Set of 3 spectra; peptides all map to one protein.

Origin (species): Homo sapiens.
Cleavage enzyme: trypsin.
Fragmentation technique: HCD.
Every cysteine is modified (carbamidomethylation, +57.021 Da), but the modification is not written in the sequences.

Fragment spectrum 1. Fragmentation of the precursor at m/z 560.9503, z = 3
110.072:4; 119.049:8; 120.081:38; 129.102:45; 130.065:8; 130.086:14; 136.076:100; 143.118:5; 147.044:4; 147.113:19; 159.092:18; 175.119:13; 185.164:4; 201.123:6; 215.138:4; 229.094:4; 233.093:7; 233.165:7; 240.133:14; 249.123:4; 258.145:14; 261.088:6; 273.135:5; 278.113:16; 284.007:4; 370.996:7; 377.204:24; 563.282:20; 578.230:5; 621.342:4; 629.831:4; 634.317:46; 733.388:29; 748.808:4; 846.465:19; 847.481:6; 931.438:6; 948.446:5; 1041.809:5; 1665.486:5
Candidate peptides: {"YNNWEKIVAWTEK": "99%"}
Annotation: 136.076: imm. Y, 634.317: y5, 129.102: y1-H2O, 733.388: y6, 377.204: y3, 563.282: y4, 147.113: y1, 846.465: y7, 159.092: imm. W, 278.113: b2, 130.086: y1-NH3, 258.145: y2-H2O, 261.088: b2-NH3, 931.438: b7-NH3, 273.135: y4-H2O++, 948.446: b7, 578.230: b4, 229.094: int(NN)

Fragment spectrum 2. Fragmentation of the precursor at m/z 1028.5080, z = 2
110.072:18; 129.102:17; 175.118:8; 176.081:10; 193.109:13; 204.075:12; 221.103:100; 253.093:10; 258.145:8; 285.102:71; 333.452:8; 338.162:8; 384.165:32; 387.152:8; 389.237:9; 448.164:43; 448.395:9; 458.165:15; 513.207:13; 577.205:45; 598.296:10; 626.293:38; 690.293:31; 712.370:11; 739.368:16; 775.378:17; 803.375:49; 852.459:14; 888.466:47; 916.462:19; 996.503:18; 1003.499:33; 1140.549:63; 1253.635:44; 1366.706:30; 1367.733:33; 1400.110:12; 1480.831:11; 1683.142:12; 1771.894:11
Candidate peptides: {"M[+15.9949]HYEILIHDLQEEIEK": "99%"}
Annotation: 221.103: b2-CH4SO, 285.102: b2, 1140.549: y9, 803.375: b6, 888.466: y7, 577.205: b4, 1253.635: y10, 448.164: b3, 626.293: b5-CH4SO, 1003.499: y8, 384.165: b3-CH4SO, 690.293: b5, 1366.706: y11, 916.462: b7, 996.503: parent-CH4SO++, 110.072: imm. H, 775.378: y6, 129.102: y1-H2O, 852.459: b7-CH4SO, 513.207: b4-CH4SO, 1771.894: y14, 253.093: int(HD), 389.237: y3, 387.152: int(QEE), 258.145: y2-H2O

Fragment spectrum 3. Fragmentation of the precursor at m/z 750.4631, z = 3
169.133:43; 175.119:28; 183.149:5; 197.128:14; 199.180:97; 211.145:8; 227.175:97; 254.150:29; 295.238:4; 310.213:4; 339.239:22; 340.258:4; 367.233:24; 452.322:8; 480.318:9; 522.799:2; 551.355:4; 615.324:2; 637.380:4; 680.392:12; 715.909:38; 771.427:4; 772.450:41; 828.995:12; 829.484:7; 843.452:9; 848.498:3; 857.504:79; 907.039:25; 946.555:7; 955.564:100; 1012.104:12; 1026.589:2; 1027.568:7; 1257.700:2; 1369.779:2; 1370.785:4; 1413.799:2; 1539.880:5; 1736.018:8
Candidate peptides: {"LILPVGLIATTLAIAPVRFDR": "99%"}
Annotation: 955.564: y18++, 199.180: a2, 227.175: b2, 857.504: y16++, 169.133: int(PV-CO), 772.450: y14++, 715.909: y13++, 254.150: int(PVG), 175.119: y1, 907.039: y17++, 367.233: int(LPVG), 197.128: int(PV), 828.995: y15++, 680.392: y12++, 1012.104: y19++, 480.318: int(PVGLI), 843.452: y7-NH3, 211.145: int(LP), 946.555: y18-H2O++, 1027.568: y9-NH3, 183.149: int(LP-CO), 340.258: b3, 637.380: y18+++, 310.213: int(LPV), 551.355: int(PVGLIA), 771.427: y6-H2O, 848.498: y16-H2O++, 1026.589: y9-H2O, 615.324: int(PVRFD), 522.799: y9++

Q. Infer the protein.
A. Mast cell carboxypeptidase A (CPA3, P15088).

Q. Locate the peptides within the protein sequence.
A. LILPVGLIATTLAIAPVRFDR (3-23), MHYEILIHDLQEEIEK (87-102), YNNWEKIVAWTEK (119-131).

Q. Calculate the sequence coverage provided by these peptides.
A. Covered residues: 50/417 (12%).